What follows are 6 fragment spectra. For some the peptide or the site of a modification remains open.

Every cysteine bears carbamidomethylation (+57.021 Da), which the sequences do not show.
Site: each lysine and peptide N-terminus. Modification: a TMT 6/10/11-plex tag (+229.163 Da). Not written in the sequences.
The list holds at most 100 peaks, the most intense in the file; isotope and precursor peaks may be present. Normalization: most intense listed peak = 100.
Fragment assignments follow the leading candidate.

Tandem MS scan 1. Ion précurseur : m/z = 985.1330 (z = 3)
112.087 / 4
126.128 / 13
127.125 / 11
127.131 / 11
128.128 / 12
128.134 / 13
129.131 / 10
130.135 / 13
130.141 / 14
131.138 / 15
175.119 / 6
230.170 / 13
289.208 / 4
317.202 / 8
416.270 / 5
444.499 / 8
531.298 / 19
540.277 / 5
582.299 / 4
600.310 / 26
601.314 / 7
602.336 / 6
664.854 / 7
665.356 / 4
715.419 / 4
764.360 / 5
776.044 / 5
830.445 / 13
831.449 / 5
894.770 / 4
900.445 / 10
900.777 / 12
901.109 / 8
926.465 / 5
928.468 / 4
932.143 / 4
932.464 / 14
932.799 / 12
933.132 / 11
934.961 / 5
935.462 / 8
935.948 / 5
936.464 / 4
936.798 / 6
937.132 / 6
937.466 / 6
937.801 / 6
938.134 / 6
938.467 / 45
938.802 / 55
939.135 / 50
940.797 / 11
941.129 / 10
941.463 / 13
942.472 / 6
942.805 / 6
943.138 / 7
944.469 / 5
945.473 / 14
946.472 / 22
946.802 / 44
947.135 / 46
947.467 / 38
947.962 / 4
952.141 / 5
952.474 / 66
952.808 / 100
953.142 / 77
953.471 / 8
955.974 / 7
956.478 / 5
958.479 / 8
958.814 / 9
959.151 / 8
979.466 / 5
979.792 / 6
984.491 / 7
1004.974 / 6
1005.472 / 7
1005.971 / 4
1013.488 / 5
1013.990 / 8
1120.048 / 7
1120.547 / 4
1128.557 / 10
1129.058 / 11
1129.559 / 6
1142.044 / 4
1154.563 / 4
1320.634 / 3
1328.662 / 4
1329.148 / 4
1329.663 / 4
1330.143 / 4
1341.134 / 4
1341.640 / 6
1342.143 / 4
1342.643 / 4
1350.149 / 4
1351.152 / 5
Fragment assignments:
y1: 175.119
y6: 600.310
b1: 317.202
b2: 416.270
b3: 531.298
b4: 602.336
b5: 715.419
b6: 830.445
b7: 945.473
b10²⁺: 664.854
b15²⁺: 900.445
y6-H2O: 582.299
y16-H3PO4²⁺: 764.360
y19-H3PO4²⁺: 955.974
y20-H3PO4²⁺: 1013.488
b16-H2O²⁺: 934.961
b16-NH3²⁺: 935.462
b20-H3PO4²⁺: 1128.557
a1: 289.208
prec-H3PO4³⁺: 952.474
prec-NH3³⁺: 979.466
imm. R-NH3: 112.087
intact tag: 230.170
reporter ion: 126.128
reporter ion: 127.125
reporter ion: 127.131
reporter ion: 128.128
reporter ion: 128.134
reporter ion: 129.131
reporter ion: 130.135
reporter ion: 130.141
reporter ion: 131.138
y6 iso1: 601.314
b10²⁺ iso1: 665.356
b6 iso1: 831.449
prec-H3PO4³⁺ iso1: 952.808
prec-H3PO4³⁺ iso2: 953.142
prec-H3PO4³⁺ iso3: 953.471
y19-H3PO4²⁺ iso1: 956.478
prec-NH3³⁺ iso1: 979.792
y20-H3PO4²⁺ iso1: 1013.990
b20-H3PO4²⁺ iso1: 1129.058
b20-H3PO4²⁺ iso2: 1129.559
Interpretation: SVDALDDINRPGSTESGRSS(ph)PPSSGR [90%]; alternatively SVDALDDINRPGSTES(ph)GRSSPPSSGR [5%]
The site of the modification is ambiguous.
Calculated mass: 2952.3777 Da; Bonds covered: 11 of 25; Taxon: Rattus norvegicus; Order taken from the database: I8-R10, P11-E15, S16-S20, P21-G25

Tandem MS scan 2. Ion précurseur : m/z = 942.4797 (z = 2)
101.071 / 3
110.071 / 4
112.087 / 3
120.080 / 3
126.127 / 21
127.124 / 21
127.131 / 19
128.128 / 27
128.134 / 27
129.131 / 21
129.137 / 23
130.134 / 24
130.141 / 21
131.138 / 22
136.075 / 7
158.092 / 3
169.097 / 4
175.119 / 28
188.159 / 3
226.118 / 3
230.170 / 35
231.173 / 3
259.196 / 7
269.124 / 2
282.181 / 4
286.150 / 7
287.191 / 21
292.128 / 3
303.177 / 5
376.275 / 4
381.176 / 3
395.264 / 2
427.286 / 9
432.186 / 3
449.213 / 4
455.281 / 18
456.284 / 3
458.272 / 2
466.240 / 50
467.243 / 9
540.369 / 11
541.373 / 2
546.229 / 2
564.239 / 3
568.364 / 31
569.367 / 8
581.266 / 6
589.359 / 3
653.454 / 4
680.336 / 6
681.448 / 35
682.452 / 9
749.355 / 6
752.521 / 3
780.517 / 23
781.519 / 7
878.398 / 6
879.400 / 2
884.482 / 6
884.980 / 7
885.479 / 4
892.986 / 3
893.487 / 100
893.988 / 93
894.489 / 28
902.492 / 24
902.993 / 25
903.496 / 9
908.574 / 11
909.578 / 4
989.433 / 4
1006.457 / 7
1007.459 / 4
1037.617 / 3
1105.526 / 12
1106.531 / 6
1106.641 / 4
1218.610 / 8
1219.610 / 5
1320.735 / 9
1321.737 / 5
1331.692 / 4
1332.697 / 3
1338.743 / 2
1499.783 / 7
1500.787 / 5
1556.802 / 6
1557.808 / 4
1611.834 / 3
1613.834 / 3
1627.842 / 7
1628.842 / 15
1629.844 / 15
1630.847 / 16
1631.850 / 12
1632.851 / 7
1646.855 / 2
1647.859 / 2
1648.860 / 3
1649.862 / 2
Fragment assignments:
y1: 175.119
y2: 303.177
y3: 466.240
y4: 581.266
y5: 680.336
b1: 287.191
b3: 455.281
b4: 568.364
b5: 681.448
b6: 780.517
b7: 908.574
b8: 1037.617
y1-NH3: 158.092
y2-NH3: 286.150
y3-NH3: 449.213
y4-NH3: 564.239
y6-H3PO4: 749.355
y7-H3PO4: 878.398
y8-H3PO4: 1006.457
y9-H3PO4: 1105.526
y10-H3PO4: 1218.610
y11-H3PO4: 1331.692
y13-H3PO4: 1499.783
b9-H3PO4: 1106.641
b11-H3PO4: 1320.735
a1: 259.196
a3: 427.286
a4: 540.369
a5: 653.454
a6: 752.521
prec-H3PO4²⁺: 893.487
int. PA: 169.097
int. PAL: 282.181
int. YQ: 292.128
int. PALL: 395.264
imm. Q: 101.071
imm. R-NH3: 112.087
imm. Y: 136.075
intact tag: 230.170
reporter ion: 126.127
reporter ion: 127.124
reporter ion: 127.131
reporter ion: 128.128
reporter ion: 128.134
reporter ion: 129.131
reporter ion: 129.137
reporter ion: 130.134
reporter ion: 130.141
reporter ion: 131.138
intact tag iso1: 231.173
b3 iso1: 456.284
y3 iso1: 467.243
a4 iso1: 541.373
b4 iso1: 569.367
b5 iso1: 682.452
b6 iso1: 781.519
y7-H3PO4 iso1: 879.400
prec-H3PO4²⁺ iso1: 893.988
prec-H3PO4²⁺ iso2: 894.489
b7 iso1: 909.578
y8-H3PO4 iso1: 1007.459
y9-H3PO4 iso1: 1106.531
y10-H3PO4 iso1: 1219.610
b11-H3PO4 iso1: 1321.737
y11-H3PO4 iso1: 1332.697
y13-H3PO4 iso1: 1500.787
Interpretation: GPALLVQES(ph)VDYQR [99%]
Calculated mass: 1882.9393 Da; Bonds covered: 12 of 13; Taxon: Rattus norvegicus; Order taken from the database: P2-A3

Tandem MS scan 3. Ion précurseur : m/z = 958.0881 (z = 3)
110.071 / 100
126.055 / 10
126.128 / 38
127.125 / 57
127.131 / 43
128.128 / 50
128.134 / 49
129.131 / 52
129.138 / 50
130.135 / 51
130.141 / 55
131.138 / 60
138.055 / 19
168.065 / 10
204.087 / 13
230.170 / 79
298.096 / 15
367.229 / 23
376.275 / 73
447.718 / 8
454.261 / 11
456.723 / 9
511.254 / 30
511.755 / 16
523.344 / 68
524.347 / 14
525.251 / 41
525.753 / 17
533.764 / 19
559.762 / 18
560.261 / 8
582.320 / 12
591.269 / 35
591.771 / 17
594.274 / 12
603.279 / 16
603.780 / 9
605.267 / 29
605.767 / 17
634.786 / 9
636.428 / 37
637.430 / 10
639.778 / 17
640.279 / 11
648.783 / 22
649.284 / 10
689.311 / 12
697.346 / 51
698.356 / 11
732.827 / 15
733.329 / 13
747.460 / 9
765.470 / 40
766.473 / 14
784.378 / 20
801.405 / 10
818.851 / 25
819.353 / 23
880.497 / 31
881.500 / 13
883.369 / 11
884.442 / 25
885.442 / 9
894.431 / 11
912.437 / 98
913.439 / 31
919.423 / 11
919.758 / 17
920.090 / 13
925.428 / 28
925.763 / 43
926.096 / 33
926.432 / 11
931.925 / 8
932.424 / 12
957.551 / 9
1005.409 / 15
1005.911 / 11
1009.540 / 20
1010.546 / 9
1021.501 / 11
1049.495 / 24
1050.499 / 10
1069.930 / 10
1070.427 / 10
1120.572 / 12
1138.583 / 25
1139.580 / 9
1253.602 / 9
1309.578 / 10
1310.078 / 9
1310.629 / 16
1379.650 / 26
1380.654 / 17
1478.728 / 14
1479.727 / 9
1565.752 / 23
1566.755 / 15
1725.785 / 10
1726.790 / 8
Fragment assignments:
y1: 376.275
y2: 523.344
y3: 636.428
y4: 765.470
y5: 880.497
y6: 1009.540
y7: 1138.583
y8: 1253.602
y9: 1310.629
b1: 367.229
b2: 454.261
b3: 582.320
b4: 697.346
b5: 784.378
b6: 912.437
b6²⁺: 456.723
b7: 1049.495
b7²⁺: 525.251
b8²⁺: 605.267
y4-H2O: 747.460
y7-H2O: 1120.572
y10-H2O: 1379.650
y11-H2O: 1478.728
y12-H3PO4: 1565.752
y13-H3PO4: 1725.785
y14-H3PO4²⁺: 931.925
b6-H2O: 894.431
b6-H2O²⁺: 447.718
b9-H3PO4²⁺: 639.778
b10-H3PO4²⁺: 689.311
b11-H3PO4²⁺: 732.827
b13-H3PO4²⁺: 818.851
b14-H3PO4²⁺: 883.369
b16-H3PO4²⁺: 1005.409
b17-H3PO4²⁺: 1069.930
a6: 884.442
a7: 1021.501
prec-H3PO4³⁺: 925.428
int. HC: 298.096
imm. H: 110.071
intact tag: 230.170
reporter ion: 126.128
reporter ion: 127.125
reporter ion: 127.131
reporter ion: 128.128
reporter ion: 128.134
reporter ion: 129.131
reporter ion: 129.138
reporter ion: 130.135
reporter ion: 130.141
reporter ion: 131.138
y2 iso1: 524.347
b7²⁺ iso1: 525.753
b8²⁺ iso1: 605.767
y3 iso1: 637.430
b9-H3PO4²⁺ iso1: 640.279
b4 iso1: 698.356
b11-H3PO4²⁺ iso1: 733.329
y4 iso1: 766.473
b13-H3PO4²⁺ iso1: 819.353
y5 iso1: 881.500
a6 iso1: 885.442
b6 iso1: 913.439
prec-H3PO4³⁺ iso1: 925.763
prec-H3PO4³⁺ iso2: 926.096
prec-H3PO4³⁺ iso3: 926.432
y14-H3PO4²⁺ iso1: 932.424
b16-H3PO4²⁺ iso1: 1005.911
y6 iso1: 1010.546
b7 iso1: 1050.499
b17-H3PO4²⁺ iso1: 1070.427
y7 iso1: 1139.580
y10-H2O iso1: 1380.654
y11-H2O iso1: 1479.727
y12-H3PO4 iso1: 1566.755
y13-H3PO4 iso1: 1726.790
Interpretation: HSQDSQHCS(ph)VSGDEEDELFK [70%]; alternatively HSQDSQHCSVS(ph)GDEEDELFK [30%]
The site of the modification is ambiguous.
Taxon: Rattus norvegicus

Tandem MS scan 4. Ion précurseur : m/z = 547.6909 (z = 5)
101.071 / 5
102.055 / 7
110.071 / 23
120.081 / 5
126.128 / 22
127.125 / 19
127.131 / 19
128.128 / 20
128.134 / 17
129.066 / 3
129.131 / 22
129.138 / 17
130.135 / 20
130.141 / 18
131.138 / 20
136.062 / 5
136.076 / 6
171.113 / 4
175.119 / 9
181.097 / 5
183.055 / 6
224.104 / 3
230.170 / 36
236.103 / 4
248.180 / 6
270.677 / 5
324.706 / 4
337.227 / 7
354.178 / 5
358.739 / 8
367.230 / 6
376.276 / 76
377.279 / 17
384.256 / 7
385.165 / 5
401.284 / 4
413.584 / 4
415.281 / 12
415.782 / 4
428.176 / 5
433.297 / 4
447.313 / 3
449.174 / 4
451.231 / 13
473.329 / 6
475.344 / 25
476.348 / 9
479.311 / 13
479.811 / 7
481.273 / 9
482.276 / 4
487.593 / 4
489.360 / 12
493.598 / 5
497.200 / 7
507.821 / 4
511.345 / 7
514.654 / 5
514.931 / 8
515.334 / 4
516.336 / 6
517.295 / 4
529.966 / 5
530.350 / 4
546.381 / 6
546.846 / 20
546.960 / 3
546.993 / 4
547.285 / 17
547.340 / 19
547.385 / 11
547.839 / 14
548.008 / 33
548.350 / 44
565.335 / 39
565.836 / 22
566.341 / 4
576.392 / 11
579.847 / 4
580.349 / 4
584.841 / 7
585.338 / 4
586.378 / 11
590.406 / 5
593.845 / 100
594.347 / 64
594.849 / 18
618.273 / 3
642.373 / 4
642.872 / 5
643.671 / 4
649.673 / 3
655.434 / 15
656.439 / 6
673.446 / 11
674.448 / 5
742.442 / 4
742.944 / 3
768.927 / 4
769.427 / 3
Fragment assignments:
y1: 376.276
y2: 475.344
y3: 576.392
y4: 673.446
y4²⁺: 337.227
b2²⁺: 358.739
b3²⁺: 415.281
b4²⁺: 479.311
b5²⁺: 507.821
b6²⁺: 565.335
b7²⁺: 593.845
b8²⁺: 642.373
y4-H2O: 655.434
b7-H2O²⁺: 584.841
b11-H3PO4²⁺: 768.927
int. PTND: 428.176
imm. Q: 101.071
imm. E: 102.055
intact tag: 230.170
reporter ion: 126.128
reporter ion: 127.125
reporter ion: 127.131
reporter ion: 128.128
reporter ion: 128.134
reporter ion: 129.131
reporter ion: 129.138
reporter ion: 130.135
reporter ion: 130.141
reporter ion: 131.138
y1 iso1: 377.279
b3²⁺ iso1: 415.782
y2 iso1: 476.348
b4²⁺ iso1: 479.811
b6²⁺ iso1: 565.836
b6²⁺ iso2: 566.341
b7-H2O²⁺ iso1: 585.338
b7²⁺ iso1: 594.347
b7²⁺ iso2: 594.849
b8²⁺ iso1: 642.872
y4-H2O iso1: 656.439
y4 iso1: 674.448
b11-H3PO4²⁺ iso1: 769.427
Interpretation: KEIQGDGPPSS(ph)PTNDPTVK [55%]; alternatively KEIQGDGPPS(ph)SPTNDPTVK [40%]
The site of the modification is ambiguous.

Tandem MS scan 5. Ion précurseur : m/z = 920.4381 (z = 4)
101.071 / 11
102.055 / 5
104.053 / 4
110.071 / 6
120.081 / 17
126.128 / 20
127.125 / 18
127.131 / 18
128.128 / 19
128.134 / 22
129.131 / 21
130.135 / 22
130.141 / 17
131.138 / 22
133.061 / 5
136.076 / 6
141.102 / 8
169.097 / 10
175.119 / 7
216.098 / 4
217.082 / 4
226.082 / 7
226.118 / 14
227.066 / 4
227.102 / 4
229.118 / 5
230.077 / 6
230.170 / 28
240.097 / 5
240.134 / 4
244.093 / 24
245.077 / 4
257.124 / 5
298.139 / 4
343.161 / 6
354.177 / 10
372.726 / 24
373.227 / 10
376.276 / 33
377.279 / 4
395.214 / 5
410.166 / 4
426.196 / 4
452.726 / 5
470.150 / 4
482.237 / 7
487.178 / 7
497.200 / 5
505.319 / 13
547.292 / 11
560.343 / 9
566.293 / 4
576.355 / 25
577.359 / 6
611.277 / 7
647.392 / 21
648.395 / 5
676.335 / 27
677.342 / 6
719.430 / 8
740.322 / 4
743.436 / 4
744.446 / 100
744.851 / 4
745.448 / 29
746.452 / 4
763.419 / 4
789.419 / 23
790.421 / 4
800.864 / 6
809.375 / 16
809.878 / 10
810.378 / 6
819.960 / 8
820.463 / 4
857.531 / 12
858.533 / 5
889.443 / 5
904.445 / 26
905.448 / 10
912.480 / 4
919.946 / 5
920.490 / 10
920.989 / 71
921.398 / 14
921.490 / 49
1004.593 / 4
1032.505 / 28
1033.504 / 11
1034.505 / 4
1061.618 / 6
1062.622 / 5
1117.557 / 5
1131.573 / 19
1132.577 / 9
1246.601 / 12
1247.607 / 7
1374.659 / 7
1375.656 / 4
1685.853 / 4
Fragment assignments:
y1: 376.276
y2: 505.319
y3: 576.355
y4: 647.392
y5: 744.446
y5²⁺: 372.726
y6: 857.531
y7: 1004.593
y8: 1061.618
b3: 547.292
b4: 676.335
b5: 789.419
b6: 904.445
b7: 1032.505
b8: 1131.573
b9: 1246.601
b10: 1374.659
int. PA-CO: 141.102
int. PA: 169.097
int. SQ: 216.098
int. TD: 217.082
int. DE-H2O: 227.066
int. LD: 229.118
int. PAA: 240.134
int. DQ: 244.093
int. DE: 245.077
int. DQV: 343.161
int. DQNE: 487.178
imm. Q: 101.071
imm. E: 102.055
imm. M: 104.053
imm. F: 120.081
intact tag: 230.170
reporter ion: 126.128
reporter ion: 127.125
reporter ion: 127.131
reporter ion: 128.128
reporter ion: 128.134
reporter ion: 129.131
reporter ion: 130.135
reporter ion: 130.141
reporter ion: 131.138
y5²⁺ iso1: 373.227
y1 iso1: 377.279
y3 iso1: 577.359
y4 iso1: 648.395
b4 iso1: 677.342
y5 iso1: 745.448
y5 iso2: 746.452
b5 iso1: 790.421
y6 iso1: 858.533
b6 iso1: 905.448
b7 iso1: 1033.504
b7 iso2: 1034.505
y8 iso1: 1062.622
b8 iso1: 1132.577
b9 iso1: 1247.607
b10 iso1: 1375.656
Interpretation: TTDELDQVDQNEMVS(ph)ASESQTGFLPAAEK [35%]; alternatively TTDELDQVDQNEMVSAS(ph)ESQTGFLPAAEK [35%]; alternatively TTDELDQVDQNEMVSASES(ph)QTGFLPAAEK [30%]
The site of the modification is ambiguous.
Taxon: Rattus norvegicus

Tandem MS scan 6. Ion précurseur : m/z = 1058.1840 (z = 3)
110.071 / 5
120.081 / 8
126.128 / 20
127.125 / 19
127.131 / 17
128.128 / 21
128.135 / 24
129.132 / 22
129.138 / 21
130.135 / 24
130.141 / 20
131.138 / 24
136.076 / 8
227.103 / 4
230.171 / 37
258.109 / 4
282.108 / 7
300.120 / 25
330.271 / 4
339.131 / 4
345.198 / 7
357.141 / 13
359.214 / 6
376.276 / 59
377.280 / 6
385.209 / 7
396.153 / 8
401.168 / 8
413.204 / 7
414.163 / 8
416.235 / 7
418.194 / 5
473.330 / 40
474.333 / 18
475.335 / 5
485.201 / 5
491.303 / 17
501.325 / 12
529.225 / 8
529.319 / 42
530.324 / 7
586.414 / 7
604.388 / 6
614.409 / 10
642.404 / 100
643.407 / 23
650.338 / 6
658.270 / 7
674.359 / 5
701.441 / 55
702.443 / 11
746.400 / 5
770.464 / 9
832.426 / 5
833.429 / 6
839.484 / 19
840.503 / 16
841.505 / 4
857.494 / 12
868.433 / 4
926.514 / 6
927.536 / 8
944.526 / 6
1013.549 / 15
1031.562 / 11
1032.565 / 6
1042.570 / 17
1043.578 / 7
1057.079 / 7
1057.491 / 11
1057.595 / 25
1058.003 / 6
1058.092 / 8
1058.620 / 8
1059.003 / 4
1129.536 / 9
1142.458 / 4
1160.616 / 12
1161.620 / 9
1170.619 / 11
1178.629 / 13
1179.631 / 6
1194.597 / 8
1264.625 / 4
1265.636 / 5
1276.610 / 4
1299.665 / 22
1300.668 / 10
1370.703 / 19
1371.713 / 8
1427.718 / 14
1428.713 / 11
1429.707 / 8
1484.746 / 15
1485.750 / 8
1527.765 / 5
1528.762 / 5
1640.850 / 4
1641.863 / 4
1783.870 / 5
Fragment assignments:
y1: 376.276
y2: 491.303
y3: 604.388
y4: 701.441
y5: 868.433
y8: 1129.536
y9: 1276.610
b1: 359.214
b2: 416.235
b3: 529.319
b4: 642.404
b6: 840.503
b7: 927.536
b8: 1042.570
b9: 1170.619
b10: 1299.665
b11: 1370.703
b12: 1427.718
b13: 1484.746
b16: 1783.870
y5-H3PO4: 770.464
y6-H3PO4: 857.494
y7-H3PO4: 944.526
y8-H3PO4: 1031.562
y9-H3PO4: 1178.629
a3: 501.325
a4: 614.409
int. QE: 258.109
int. PSD-H2O: 282.108
int. PSD: 300.120
int. GPSD: 357.141
int. PTSD: 401.168
int. PSDI: 413.204
int. PTSDQ: 529.225
int. PTSDQE: 658.270
imm. F: 120.081
intact tag: 230.171
reporter ion: 126.128
reporter ion: 127.125
reporter ion: 127.131
reporter ion: 128.128
reporter ion: 128.135
reporter ion: 129.132
reporter ion: 129.138
reporter ion: 130.135
reporter ion: 130.141
reporter ion: 131.138
y1 iso1: 377.280
b3 iso1: 530.324
b4 iso1: 643.407
y4 iso1: 702.443
b6 iso1: 841.505
y8-H3PO4 iso1: 1032.565
b8 iso1: 1043.578
y9-H3PO4 iso1: 1179.631
b10 iso1: 1300.668
b11 iso1: 1371.713
b12 iso1: 1428.713
b12 iso2: 1429.707
b13 iso1: 1485.750
Interpretation: EGLLPTSDQEAGGPSDIFSSSS(ph)PLDK [99%]
Calculated mass: 3171.5266 Da; Bonds covered: 20 of 25; Order taken from the database: P5-T6, P14-D16

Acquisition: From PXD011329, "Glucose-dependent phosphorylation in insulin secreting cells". The biological material was derived from Rattus norvegicus. The protease here was trypsin. The experiment used LTQ Orbitrap Elite as its mass spectrometer.